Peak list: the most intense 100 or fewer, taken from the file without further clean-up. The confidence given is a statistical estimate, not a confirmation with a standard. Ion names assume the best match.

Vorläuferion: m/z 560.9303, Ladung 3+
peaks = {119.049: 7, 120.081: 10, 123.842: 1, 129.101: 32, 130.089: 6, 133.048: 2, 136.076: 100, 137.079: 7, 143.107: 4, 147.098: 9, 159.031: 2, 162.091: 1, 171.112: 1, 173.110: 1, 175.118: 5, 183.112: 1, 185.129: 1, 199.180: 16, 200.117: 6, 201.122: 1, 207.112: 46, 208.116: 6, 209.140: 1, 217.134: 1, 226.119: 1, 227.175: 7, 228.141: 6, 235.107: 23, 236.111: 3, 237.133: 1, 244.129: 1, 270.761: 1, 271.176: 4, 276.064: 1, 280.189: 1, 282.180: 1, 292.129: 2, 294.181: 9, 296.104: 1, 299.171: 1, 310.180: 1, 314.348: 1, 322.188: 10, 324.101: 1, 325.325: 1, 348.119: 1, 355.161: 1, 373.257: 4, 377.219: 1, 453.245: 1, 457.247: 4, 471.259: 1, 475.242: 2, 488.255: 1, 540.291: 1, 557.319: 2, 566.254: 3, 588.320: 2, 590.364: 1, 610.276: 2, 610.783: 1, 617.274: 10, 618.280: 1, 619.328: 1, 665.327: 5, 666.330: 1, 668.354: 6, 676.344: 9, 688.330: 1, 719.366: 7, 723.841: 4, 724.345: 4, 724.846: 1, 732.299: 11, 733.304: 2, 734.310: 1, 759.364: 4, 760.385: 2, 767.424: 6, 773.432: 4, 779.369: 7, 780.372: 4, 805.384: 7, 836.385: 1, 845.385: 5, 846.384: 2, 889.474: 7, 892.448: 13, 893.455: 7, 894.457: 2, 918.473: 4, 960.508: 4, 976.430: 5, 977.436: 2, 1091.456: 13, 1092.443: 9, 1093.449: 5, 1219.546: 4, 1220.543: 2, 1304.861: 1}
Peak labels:
- y2+ +FK, 294.181
- y3+ +Y, 457.247
- y4+ +C(+57.02), 617.274
- y5+ +D, 732.299
- y6+ +L, 845.385
- y7+ +M, 976.430
- y8+ +D, 1091.456
- y9+ +K, 1219.546
- y9++, 610.276
- y11++ +GV, 688.330
- y12++ +A, 723.841
- y13++ +A, 759.364
- b2+ +YA, 235.107
- b8+, 836.385
- b9++ +L, 475.242
- y1-H2O+, 129.101
- y1-NH3+, 130.089
- a2+, 207.112
- internal KD, 244.129
- internal DC(+57.02), 276.064
- internal C(+57.02)Y-CO, 296.104
- internal AAGV, 299.171
- internal C(+57.02)Y, 324.101
- internal KDML, 488.255
- imm(F), 120.081
- imm(Y), 136.076
- imm(Y) 13C, 137.079
- a2+ 13C, 208.116
- b2+ 13C, 236.111
- y9++ 13C, 610.783
- y4+ 13C, 618.280
- y12++ 13C, 724.345
- y12++ 13C2, 724.846
- y5+ 13C, 733.304
- y5+ 13C2, 734.310
- y6+ 13C, 846.384
- y7+ 13C, 977.436
- y9+ 13C, 1220.543
Suggested sequence: YAAGVKDMLDC(+57.02)YFK (confidence 99%)
Modified residues: carbamidomethylation on C11 | Mass error: +0.2 ppm | Neutral mass: 1679.769 Da | Residues the ladder does not order: G4-V5, F13-K14

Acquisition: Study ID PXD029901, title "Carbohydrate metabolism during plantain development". The sample was taken from Musa AAB Group. The sample: material: fruit pulp; extract: phenol extraction, ammonium acetate precipitation, tryptic digest. The digesting enzyme was trypsin. Acquisition instrument: Q Exactive.